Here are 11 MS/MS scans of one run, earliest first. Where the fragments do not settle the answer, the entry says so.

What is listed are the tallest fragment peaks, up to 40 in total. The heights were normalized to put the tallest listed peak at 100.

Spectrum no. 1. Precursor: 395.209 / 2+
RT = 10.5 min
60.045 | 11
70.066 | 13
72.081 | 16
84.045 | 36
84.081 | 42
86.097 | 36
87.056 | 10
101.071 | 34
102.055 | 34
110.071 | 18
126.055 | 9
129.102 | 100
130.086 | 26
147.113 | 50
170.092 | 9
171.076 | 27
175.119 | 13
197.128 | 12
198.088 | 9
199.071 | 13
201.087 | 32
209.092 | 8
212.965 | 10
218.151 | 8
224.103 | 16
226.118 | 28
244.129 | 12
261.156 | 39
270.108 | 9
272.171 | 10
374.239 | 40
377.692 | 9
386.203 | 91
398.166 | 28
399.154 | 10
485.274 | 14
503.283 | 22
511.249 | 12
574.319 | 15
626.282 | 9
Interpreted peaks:
* 147.113 = y(1) +K
* 261.156 = y(2) +N
* 374.239 = y(3) +L
* 503.283 = y(4) +E
* 574.319 = y(5) +A
* 129.102 = y(1)-H2O
* 130.086 = y(1)-NH3
* 244.129 = y(2)-NH3
* 485.274 = y(4)-H2O
* 198.088 = b(2)-H2O
* 199.071 = b(2)-NH3
* 270.108 = b(3)-NH3
* 398.166 = b(4)-H2O
* 399.154 = b(4)-NH3
* 511.249 = b(5)-H2O
* 626.282 = b(6)-NH3
* 101.071 = a(1)
* 386.203 = parent-H2O^2+
* 201.087 = AE internal
* 60.045 = imm(S)
* 84.045 = imm(E-H2O)
* 84.081 = imm(K-NH3)
* 86.097 = imm(L/I)
* 87.056 = imm(N)
* 102.055 = imm(E)
Proposed sequence: QSAELNK
Confidence in the match: good
Bonds covered: 5 of 6
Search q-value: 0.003
Observed mass: 788.403 Da

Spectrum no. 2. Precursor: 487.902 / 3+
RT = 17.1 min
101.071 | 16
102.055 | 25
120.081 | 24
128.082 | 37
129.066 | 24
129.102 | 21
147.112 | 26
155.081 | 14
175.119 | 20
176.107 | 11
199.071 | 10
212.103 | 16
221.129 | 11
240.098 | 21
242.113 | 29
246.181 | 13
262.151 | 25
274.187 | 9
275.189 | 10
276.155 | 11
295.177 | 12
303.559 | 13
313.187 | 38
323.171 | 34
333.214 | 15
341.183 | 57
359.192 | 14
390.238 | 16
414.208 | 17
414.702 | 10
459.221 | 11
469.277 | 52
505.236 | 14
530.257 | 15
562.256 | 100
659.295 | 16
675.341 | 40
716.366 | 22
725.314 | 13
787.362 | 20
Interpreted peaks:
* 175.119 = y(1) +R
* 262.151 = y(2) +S
* 505.236 = y(4) +NE
* 562.256 = y(5) +G
* 675.341 = y(6) +L
* 459.221 = b(4)
* 530.257 = b(5) +A
* 659.295 = b(6) +E
* 787.362 = b(7) +Q
* 101.071 = imm(Q)
* 102.055 = imm(E)
Proposed sequence: NKDTAEQLGNESR
Confidence in the match: firm
Bonds covered: 8 of 12
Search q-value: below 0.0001
Observed mass: 1460.684 Da

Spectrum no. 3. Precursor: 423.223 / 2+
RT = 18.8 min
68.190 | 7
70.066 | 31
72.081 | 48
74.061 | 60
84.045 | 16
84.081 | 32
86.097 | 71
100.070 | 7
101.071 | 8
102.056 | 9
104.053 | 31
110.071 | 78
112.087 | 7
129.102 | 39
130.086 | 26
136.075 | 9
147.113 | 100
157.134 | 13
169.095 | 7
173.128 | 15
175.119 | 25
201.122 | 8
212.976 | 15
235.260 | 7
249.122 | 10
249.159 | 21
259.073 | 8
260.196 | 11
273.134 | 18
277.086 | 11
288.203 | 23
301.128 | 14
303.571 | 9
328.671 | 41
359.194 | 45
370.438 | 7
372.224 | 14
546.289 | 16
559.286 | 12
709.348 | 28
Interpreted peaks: no ion series assigned
Proposed sequence: unidentified
Observed mass: 844.431 Da

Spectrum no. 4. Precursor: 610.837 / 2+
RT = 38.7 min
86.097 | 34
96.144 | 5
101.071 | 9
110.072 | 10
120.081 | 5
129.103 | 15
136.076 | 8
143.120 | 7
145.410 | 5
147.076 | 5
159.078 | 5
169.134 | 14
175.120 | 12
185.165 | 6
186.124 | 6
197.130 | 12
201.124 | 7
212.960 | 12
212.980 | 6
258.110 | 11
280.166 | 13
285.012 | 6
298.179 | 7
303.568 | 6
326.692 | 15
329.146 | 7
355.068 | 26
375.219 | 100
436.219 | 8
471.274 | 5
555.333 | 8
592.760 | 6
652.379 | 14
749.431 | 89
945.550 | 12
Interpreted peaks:
* 175.120 = y(1) +R
* 652.379 = y(6)
* 326.692 = y(6)^2+
* 749.431 = y(7) +P
* 375.219 = y(7)^2+
* 945.550 = y(9) +PV
* 258.110 = b(3)-H2O
* 147.076 = a(2)
* 169.134 = PV-CO internal
* 197.130 = PV internal
* 280.166 = TPV-H2O internal
* 298.179 = TPV internal
Proposed sequence: SSTPVPPPPSVR
Confidence in the match: good
Bonds covered: 4 of 11
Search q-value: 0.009
Observed mass: 1219.659 Da

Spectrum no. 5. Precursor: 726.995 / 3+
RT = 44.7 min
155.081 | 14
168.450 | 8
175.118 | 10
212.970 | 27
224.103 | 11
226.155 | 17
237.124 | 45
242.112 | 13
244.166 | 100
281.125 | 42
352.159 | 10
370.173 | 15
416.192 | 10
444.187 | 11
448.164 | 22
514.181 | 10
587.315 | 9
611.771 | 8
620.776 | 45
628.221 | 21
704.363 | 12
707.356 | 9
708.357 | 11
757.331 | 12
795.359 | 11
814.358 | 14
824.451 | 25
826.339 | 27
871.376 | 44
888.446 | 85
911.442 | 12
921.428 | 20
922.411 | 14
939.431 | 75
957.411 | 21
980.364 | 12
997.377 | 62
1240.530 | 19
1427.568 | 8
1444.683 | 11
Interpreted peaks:
* 244.166 = y(2) +PK
* 757.331 = y(7)
* 814.358 = y(8) +G
* 871.376 = y(9) +G
* 1240.530 = y(13)
* 620.776 = y(13)^2+
* 242.112 = b(3) +GSP
* 826.339 = b(8)
* 939.431 = b(9) +L
* 226.155 = y(2)-H2O
* 370.173 = y(7)-H2O^2+
* 611.771 = y(13)-H2O^2+
* 224.103 = b(3)-H2O
* 921.428 = b(9)-H2O
* 922.411 = b(9)-NH3
* 155.081 = PG internal
Proposed sequence: GSPFHNDALPGSQGGPDEGDPK
Confidence in the match: good
Bonds covered: 7 of 21
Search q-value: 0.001
Observed mass: 2177.963 Da

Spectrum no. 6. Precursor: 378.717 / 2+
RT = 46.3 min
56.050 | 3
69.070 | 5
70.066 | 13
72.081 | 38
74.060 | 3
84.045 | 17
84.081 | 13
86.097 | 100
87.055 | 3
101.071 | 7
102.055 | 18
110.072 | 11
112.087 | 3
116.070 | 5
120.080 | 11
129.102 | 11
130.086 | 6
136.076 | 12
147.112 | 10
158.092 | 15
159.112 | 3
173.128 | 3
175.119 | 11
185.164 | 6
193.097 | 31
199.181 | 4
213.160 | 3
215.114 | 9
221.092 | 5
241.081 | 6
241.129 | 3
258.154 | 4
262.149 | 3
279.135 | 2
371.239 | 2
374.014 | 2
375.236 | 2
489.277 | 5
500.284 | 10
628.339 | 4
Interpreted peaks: no ion series assigned
Proposed sequence: no reliable match
Observed mass: 755.419 Da

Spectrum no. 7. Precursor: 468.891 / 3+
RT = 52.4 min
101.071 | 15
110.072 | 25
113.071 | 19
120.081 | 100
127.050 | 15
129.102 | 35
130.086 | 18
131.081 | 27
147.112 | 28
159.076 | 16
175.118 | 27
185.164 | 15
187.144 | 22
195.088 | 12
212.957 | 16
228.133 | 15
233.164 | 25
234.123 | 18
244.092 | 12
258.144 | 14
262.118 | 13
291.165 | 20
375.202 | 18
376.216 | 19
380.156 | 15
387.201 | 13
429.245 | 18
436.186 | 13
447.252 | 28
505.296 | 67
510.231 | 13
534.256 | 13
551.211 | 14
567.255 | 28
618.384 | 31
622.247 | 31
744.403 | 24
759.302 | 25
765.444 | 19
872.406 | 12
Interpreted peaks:
* 147.112 = y(1) +K
* 436.186 = y(3) +C(+71.04)D
* 551.211 = y(4) +D
* 622.247 = y(5) +A
* 759.302 = y(6) +H
* 380.156 = y(6)^2+
* 510.231 = y(8)^2+ +FL
* 567.255 = y(9)^2+ +N
* 159.076 = b(2) +GT
* 129.102 = y(1)-H2O
* 130.086 = y(1)-NH3
* 131.081 = a(2)
* 228.133 = IN internal
* 234.123 = NF-CO internal
* 262.118 = NF internal
* 375.202 = INF internal
* 110.072 = imm(H)
* 120.081 = imm(F)
Proposed sequence: GTINFLHADC(+71.04)DK
Confidence in the match: firm
Bonds covered: 8 of 11
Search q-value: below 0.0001
Observed mass: 1403.651 Da

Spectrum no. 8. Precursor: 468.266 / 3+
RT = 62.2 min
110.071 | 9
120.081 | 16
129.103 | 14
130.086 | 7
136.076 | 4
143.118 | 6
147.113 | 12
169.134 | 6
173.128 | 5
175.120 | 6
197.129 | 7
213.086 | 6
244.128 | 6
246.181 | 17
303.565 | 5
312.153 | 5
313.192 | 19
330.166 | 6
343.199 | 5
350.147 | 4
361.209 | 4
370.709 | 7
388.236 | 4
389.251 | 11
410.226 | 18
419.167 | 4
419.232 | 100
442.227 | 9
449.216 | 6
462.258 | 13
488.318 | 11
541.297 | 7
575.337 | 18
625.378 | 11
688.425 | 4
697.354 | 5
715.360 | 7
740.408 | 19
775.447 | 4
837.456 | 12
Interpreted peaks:
* 147.113 = y(1) +K
* 246.181 = y(2) +V
* 361.209 = y(3) +D
* 462.258 = y(4) +T
* 575.337 = y(5) +L
* 688.425 = y(6) +L
* 775.447 = y(7) +S
* 388.236 = y(7)^2+
* 244.128 = b(2) +KD
* 442.227 = b(4) +PT
* 541.297 = b(5) +V
* 715.360 = b(7) +SS
* 129.103 = y(1)-H2O
* 130.086 = y(1)-NH3
* 343.199 = y(3)-H2O
* 697.354 = b(7)-H2O
* 313.192 = a(3)
* 312.153 = LTD-H2O internal
* 330.166 = LTD internal
Proposed sequence: KDPTVSSLLTDVK
Confidence in the match: firm
Bonds covered: 10 of 12
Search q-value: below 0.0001
Observed mass: 1401.776 Da

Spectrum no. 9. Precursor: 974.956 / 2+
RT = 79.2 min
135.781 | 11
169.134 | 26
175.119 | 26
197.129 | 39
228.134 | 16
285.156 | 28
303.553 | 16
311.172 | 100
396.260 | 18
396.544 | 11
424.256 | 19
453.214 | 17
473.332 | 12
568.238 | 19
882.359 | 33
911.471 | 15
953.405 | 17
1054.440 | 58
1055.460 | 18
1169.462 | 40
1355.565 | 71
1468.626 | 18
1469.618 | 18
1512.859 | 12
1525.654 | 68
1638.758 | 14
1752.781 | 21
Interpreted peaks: no ion series assigned
Proposed sequence: no peptide assigned
Observed mass: 1947.897 Da

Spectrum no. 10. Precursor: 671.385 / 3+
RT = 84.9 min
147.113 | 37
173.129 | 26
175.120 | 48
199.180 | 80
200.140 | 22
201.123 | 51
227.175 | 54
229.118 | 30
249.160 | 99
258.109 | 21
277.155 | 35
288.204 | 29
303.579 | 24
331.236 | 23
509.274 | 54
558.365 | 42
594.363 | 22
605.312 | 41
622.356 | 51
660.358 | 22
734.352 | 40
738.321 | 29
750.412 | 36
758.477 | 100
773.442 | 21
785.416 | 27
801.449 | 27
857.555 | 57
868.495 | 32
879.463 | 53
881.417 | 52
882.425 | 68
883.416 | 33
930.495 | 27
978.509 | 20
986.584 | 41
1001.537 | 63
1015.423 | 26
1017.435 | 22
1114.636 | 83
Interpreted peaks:
* 147.113 = y(1) +K
* 331.236 = y(3) +AI
* 558.365 = y(5) +NI
* 758.477 = y(7) +SI
* 857.555 = y(8) +V
* 986.584 = y(9) +E
* 1114.636 = y(10) +Q
* 868.495 = y(16)^2+
* 277.155 = b(2) +LY
* 785.416 = b(7)
* 249.160 = a(2)
* 509.274 = PPLSN internal
* 622.356 = PPLSNI internal
Proposed sequence: LYPPLSNIQEVSINIAIK
Confidence in the match: firm
Bonds covered: 9 of 17
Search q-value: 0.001
Observed mass: 2011.133 Da

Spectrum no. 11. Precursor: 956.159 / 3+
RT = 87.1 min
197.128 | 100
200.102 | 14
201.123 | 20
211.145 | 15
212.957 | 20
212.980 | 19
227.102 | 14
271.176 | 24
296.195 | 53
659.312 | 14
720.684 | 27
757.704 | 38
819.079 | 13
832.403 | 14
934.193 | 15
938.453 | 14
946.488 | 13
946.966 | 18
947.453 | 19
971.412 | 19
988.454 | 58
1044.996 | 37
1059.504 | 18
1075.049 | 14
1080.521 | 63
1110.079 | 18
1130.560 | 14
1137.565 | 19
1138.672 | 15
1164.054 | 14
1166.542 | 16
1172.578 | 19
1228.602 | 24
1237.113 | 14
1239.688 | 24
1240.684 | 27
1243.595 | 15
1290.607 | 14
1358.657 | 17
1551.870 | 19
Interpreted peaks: no ion series assigned
Proposed sequence: no confident match
Observed mass: 2865.455 Da

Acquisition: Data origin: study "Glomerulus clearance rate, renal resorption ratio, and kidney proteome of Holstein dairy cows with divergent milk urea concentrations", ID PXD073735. The origin of the sample is Bos taurus. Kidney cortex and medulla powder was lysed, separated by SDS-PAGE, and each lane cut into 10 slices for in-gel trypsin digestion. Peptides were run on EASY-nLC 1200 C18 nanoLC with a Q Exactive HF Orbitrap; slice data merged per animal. Recorded for this sample: strain: German Holstein; material: kidney cortex and medulla; medium: total mixed ration, 15% crude protein. Digestion: trypsin. Data were collected on Q Exactive HF.